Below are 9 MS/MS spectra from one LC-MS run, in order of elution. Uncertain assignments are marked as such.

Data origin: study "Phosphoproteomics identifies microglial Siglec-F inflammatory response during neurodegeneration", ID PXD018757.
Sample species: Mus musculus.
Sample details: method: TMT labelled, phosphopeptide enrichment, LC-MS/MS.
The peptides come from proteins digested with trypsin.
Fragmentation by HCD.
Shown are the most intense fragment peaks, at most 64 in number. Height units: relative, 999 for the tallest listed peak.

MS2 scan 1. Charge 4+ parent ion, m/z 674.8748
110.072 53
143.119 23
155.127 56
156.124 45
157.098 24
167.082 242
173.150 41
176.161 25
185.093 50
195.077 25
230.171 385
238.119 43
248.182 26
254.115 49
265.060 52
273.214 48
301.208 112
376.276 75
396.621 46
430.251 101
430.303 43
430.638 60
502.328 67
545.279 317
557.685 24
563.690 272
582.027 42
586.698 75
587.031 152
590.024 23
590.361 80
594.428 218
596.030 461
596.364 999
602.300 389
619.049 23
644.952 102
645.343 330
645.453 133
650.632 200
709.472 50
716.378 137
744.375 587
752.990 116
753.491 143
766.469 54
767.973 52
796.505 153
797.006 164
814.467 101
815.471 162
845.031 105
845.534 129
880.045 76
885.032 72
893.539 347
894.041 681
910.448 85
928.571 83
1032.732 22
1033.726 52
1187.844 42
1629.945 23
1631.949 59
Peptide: [TMT6plex]-AEDGAAPS[Phospho]PSSETPK[TMT6plex]K[TMT6plex]K[TMT6plex]
Reliability: secure
Assigned peaks: 744.375 b6, 602.300 b4, 230.171 intact tag, 545.279 b3, 563.690 y9³⁺, 594.428 y4²⁺, 797.006 y8²⁺ iso1, 796.505 y8²⁺, 753.491 y7²⁺ iso1, 716.378 a6, 645.453 y5²⁺ iso1, 845.534 y9²⁺ iso1, 752.990 y7²⁺, 301.208 b1, 845.031 y9²⁺, 644.952 y5²⁺, 430.251 b2, 910.448 b8-H3PO4, 376.276 y1, 502.328 y7³⁺, 430.638 y5³⁺ iso1, 709.472 y6²⁺, 273.214 a1, 396.621 y4³⁺, 430.303 y5³⁺, 1187.844 y4

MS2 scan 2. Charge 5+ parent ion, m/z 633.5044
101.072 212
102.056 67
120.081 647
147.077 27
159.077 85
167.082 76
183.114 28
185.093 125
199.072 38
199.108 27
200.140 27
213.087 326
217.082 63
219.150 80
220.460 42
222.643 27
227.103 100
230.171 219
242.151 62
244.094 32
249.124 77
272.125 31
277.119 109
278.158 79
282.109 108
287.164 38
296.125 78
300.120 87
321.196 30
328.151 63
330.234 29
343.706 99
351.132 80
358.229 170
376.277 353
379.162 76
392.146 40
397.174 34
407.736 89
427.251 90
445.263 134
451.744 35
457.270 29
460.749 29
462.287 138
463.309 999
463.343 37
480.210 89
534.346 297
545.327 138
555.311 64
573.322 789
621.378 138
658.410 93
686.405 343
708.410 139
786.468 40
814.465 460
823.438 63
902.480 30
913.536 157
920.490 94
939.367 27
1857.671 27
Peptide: [TMT6plex]-QSQIQVFEDGADTTS[Phospho]PETPDSSASK[TMT6plex]
Reliability: uncertain
Other contenders: [TMT6plex]-QSQIQVFEDGADTTSPET[Phospho]PDSSASK[TMT6plex], outside chance; [TMT6plex]-QSQIQVFEDGADTT[Phospho]SPETPDSSASK[TMT6plex], outside chance; [TMT6plex]-QSQIQVFEDGADT[Phospho]TSPETPDSSASK[TMT6plex], outside chance
Same sequence; the site is what is uncertain.
Assigned peaks for the first candidate: 463.309 y2, 573.322 b3, 120.081 immonium F, 814.465 b5, 376.277 y1, 686.405 b4, 213.087 PD internal, 534.346 y3, 230.171 intact tag, 101.072 immonium Q, 358.229 b1, 913.536 b6, 708.410 y5, 621.378 y4, 545.327 a3, 445.263 b2, 185.093 PD-CO internal, 277.119 FE internal, 282.109 PDS-H2O internal, 227.103 PE internal, 920.490 y7, 658.410 a4, 427.251 b2-H2O, 300.120 PDS internal, 159.077 SA internal, 249.124 FE-CO internal, 102.056 immonium E, 555.311 b3-H2O, 823.438 y6, 217.082 DT internal, 328.151 PET internal, 242.151 QI internal, 786.468 a5, 392.146 FED internal, 199.072 DT-H2O internal, 451.744 y7-H2O²⁺, 244.094 DGA internal, 902.480 y7-H2O, 460.749 y7²⁺, 330.234 a1, 199.108 TP internal

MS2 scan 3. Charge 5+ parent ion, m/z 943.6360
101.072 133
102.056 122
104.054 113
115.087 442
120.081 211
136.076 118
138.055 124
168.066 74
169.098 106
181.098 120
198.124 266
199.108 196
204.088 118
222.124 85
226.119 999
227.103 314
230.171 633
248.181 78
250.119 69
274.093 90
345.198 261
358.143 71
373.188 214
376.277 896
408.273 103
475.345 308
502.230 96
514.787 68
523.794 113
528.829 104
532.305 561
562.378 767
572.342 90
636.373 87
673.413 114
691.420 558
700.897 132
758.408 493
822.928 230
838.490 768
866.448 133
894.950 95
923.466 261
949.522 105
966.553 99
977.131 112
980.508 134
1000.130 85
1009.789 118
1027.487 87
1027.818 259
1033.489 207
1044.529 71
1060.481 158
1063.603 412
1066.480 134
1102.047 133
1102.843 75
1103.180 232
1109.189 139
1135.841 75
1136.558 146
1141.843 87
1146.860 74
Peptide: [TMT6plex]-DLK[TMT6plex]GPSSQEDESGGLEDS[Phospho]PDRGAC[Carbamidomethyl]ST[Phospho]PEMPQFESVK[TMT6plex]
Reliability: uncertain
Other contenders: [TMT6plex]-DLK[TMT6plex]GPSSQEDESGGLEDS[Phospho]PDRGAC[Carbamidomethyl]S[Phospho]TPEMPQFESVK[TMT6plex], outside chance; [TMT6plex]-DLK[TMT6plex]GPSSQEDESGGLEDSPDRGAC[Carbamidomethyl]S[Phospho]T[Phospho]PEMPQFESVK[TMT6plex], outside chance
Same sequence; the site is what is uncertain.
Assigned peaks for the first candidate: 226.119 PQ internal, 376.277 y1, 838.490 y5, 562.378 y3, 230.171 intact tag, 532.305 y7²⁺, 691.420 y4, 758.408 b10²⁺, 1063.603 y7, 227.103 PE internal, 475.345 y2, 198.124 PQ-CO internal, 923.466 b14²⁺, 345.198 b1, 822.928 b11²⁺, 373.188 PQF internal, 120.081 immonium F, 199.108 PE-CO internal, 1136.558 b18-H3PO4²⁺, 101.072 immonium Q, 866.448 b12²⁺, 1102.047 b17²⁺, 700.897 b9²⁺, 102.056 immonium E, 673.413 y4-H2O, 523.794 y7-NH3²⁺, 104.054 immonium M, 949.522 y6-NH3, 528.829 b6²⁺, 408.273 b3²⁺, 966.553 y6, 502.230 PQFE internal, 894.950 b13²⁺, 572.342 b7²⁺, 636.373 b8²⁺, 358.143 PEM internal, 1044.529 b16²⁺

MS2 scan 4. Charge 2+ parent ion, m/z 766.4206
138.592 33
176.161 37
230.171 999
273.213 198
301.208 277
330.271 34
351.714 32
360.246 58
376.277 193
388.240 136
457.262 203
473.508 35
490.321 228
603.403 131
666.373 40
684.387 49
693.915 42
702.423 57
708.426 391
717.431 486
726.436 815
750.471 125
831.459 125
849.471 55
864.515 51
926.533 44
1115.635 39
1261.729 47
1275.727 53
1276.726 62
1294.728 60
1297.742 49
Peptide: [TMT6plex]-ASS[Phospho]LNFLNK[TMT6plex]
Reliability: secure
Assigned peaks: 230.171 intact tag, 717.431 precursor-H3PO4²⁺, 301.208 b1, 490.321 y2, 457.262 b3-H3PO4, 273.213 a1, 376.277 y1, 388.240 b2, 603.403 y3, 750.471 y4, 831.459 b6-H3PO4, 360.246 a2, 864.515 y5, 684.387 b5-H3PO4

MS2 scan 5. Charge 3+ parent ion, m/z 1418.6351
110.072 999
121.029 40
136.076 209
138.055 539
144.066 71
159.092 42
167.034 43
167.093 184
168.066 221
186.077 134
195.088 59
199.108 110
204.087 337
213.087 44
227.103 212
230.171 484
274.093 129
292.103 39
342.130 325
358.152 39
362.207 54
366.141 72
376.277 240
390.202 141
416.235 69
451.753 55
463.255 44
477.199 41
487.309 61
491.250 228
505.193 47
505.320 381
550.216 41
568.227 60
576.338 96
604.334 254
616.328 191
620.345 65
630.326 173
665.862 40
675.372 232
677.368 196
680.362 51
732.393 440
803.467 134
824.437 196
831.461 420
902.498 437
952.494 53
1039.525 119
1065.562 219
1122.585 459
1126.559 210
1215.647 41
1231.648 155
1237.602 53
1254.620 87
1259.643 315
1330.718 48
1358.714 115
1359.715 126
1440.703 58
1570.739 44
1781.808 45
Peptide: [TMT6plex]-C[Carbamidomethyl]TIAGVAYGHVPEPEDYGC[Carbamidomethyl]S[Phospho]PDEWQSSQFGDEK[TMT6plex]
Reliability: probable
Other contenders: [TMT6plex]-C[Carbamidomethyl]TIAGVAYGHVPEPEDY[Phospho]GC[Carbamidomethyl]SPDEWQSSQFGDEK[TMT6plex], outside chance
Same sequence; the site is what is uncertain.
Assigned peaks for the first candidate: 110.072 immonium H, 230.171 intact tag, 1122.585 b9, 732.393 b5, 902.498 b7, 831.461 b6, 505.320 y2, 342.130 PED internal, 1259.643 b10, 604.334 b3, 376.277 y1, 675.372 b4, 491.250 b2, 1065.562 b8, 227.103 PE internal, 1126.559 y8, 136.076 immonium Y, 677.368 y4, 824.437 y5, 167.093 GH-CO internal, 630.326 b10²⁺, 1231.648 a10, 390.202 b1, 803.467 a6, 1359.715 b11 iso1, 1039.525 y7, 1358.714 b11, 199.108 PE-CO internal, 576.338 a3, 1254.620 y9, 620.345 y3, 487.309 y2-H2O, 568.227 PEPED internal, 195.088 GH internal, 1440.703 y10, 362.207 a1, 1237.602 y9-NH3, 952.494 y6, 1330.718 a11, 505.193 PEDY internal, 1781.808 y13, 213.087 PD internal, 463.255 a2, 159.092 immonium W, 358.152 YGH internal

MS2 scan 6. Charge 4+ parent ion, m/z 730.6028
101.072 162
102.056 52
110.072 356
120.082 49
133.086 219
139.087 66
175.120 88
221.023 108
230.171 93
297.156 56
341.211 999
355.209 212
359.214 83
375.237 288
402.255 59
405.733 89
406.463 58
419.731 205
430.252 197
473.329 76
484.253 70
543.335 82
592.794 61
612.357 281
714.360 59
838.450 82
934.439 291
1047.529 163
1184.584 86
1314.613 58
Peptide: [TMT6plex]-EALS[Phospho]PEEVQSVQEHLGYHSDSLR
Reliability: secure
Assigned peaks: 110.072 immonium H, 934.439 y8, 375.237 y3, 612.357 b4-H3PO4, 430.252 b2, 1047.529 y9, 101.072 immonium Q, 230.171 intact tag, 175.120 y1, 1184.584 y10, 359.214 b1, 543.335 b3, 838.450 b6-H3PO4, 592.794 y10²⁺, 714.360 y6, 402.255 a2, 102.056 immonium E

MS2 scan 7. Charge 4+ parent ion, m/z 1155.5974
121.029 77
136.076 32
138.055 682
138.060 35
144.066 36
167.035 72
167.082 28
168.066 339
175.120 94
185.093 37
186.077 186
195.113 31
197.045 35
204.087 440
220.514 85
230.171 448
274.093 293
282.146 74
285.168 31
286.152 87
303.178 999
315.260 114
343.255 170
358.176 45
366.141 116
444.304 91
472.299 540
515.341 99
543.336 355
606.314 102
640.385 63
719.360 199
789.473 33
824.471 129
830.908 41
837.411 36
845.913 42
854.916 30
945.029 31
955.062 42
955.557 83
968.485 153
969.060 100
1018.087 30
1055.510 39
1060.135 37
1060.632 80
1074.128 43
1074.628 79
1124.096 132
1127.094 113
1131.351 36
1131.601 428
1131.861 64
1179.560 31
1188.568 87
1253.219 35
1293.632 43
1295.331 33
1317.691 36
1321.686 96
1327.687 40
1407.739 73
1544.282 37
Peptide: [TMT6plex]-LEAPPSPSLGSGLGSK[TMT6plex]PLPPYPTEPSS[Phospho]PERSPPSPATDQR
Reliability: uncertain
Other contenders: [TMT6plex]-LEAPPSPSLGSGLGSK[TMT6plex]PLPPYPTEPS[Phospho]SPERSPPSPATDQR, outside chance; [TMT6plex]-LEAPPSPSLGSGLGSK[TMT6plex]PLPPY[Phospho]PTEPSSPERSPPSPATDQR, outside chance
Same sequence; the site is what is uncertain.
Assigned peaks for the first candidate: 303.178 y2, 472.299 b2, 230.171 intact tag, 543.336 b3, 719.360 y13²⁺, 343.255 b1, 968.485 y9, 824.471 b6, 315.260 a1, 606.314 y11²⁺, 969.060 b16²⁺, 515.341 a3, 175.120 y1, 444.304 a2, 286.152 y2-NH3, 1074.628 b18²⁺ iso1, 282.146 PPS internal, 640.385 b4, 358.176 PPY internal, 1074.128 b18²⁺, 845.913 y16-H3PO4²⁺, 1055.510 y10, 185.093 PS internal, 136.076 immonium Y, 195.113 PP internal, 285.168 y2-H2O, 167.082 PS-H2O internal

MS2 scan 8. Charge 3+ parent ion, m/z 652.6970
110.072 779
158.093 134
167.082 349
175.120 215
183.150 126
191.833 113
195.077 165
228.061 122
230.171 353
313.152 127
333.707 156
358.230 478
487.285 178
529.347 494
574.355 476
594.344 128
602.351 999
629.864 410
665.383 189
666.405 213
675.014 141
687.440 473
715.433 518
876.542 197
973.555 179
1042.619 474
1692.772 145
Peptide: [TMT6plex]-AGPFLTPS[Phospho]PLHAVALR
Reliability: probable
Assigned peaks: 602.351 b4, 110.072 immonium H, 715.433 b5, 529.347 y5, 358.230 b2, 574.355 a4, 1042.619 y10-H3PO4, 687.440 a5, 230.171 intact tag, 175.120 y1, 666.405 y6, 876.542 y8, 665.383 b11-H3PO4²⁺, 333.707 y6²⁺, 158.093 y1-NH3

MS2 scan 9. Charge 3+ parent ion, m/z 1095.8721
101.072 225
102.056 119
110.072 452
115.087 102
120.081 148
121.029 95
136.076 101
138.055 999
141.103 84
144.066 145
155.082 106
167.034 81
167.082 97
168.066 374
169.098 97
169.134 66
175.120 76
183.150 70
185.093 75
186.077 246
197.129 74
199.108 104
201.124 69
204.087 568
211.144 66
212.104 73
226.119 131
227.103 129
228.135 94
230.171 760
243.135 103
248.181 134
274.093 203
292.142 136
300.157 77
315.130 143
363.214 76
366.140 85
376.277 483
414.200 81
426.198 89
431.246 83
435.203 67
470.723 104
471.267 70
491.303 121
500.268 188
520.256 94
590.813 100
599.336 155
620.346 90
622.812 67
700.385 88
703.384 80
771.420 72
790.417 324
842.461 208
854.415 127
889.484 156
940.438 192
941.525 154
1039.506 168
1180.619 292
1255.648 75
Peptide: [TMT6plex]-SNS[Phospho]VTAAVQADLELEGFPGHVSM[Oxidation]EDK[TMT6plex]
Reliability: favoured
Other contenders: [TMT6plex]-SNSVT[Phospho]AAVQADLELEGFPGHVSM[Oxidation]EDK[TMT6plex], outside chance; [TMT6plex]-S[Phospho]NSVTAAVQADLELEGFPGHVSM[Oxidation]EDK[TMT6plex], outside chance
Same sequence; the site is what is uncertain.
Assigned peaks for the first candidate: 230.171 intact tag, 376.277 y1, 110.072 immonium H, 790.417 y5-CH4SO, 1180.619 y9-CH4SO, 101.072 immonium Q, 842.461 b7-H3PO4, 940.438 b7, 500.268 b3-H3PO4, 1039.506 b8, 889.484 y6-CH4SO, 599.336 b4-H3PO4, 941.525 b8-H3PO4, 120.081 immonium F, 315.130 QAD internal, 292.142 PGH internal, 854.415 y5, 491.303 y2, 102.056 immonium E, 590.813 y9-CH4SO²⁺, 620.346 y3, 700.385 b5-H3PO4, 431.246 b2, 414.200 VQAD internal, 703.384 y4-CH4SO, 300.157 ADL internal, 1255.648 b11-H3PO4, 771.420 b6-H3PO4, 622.812 y9²⁺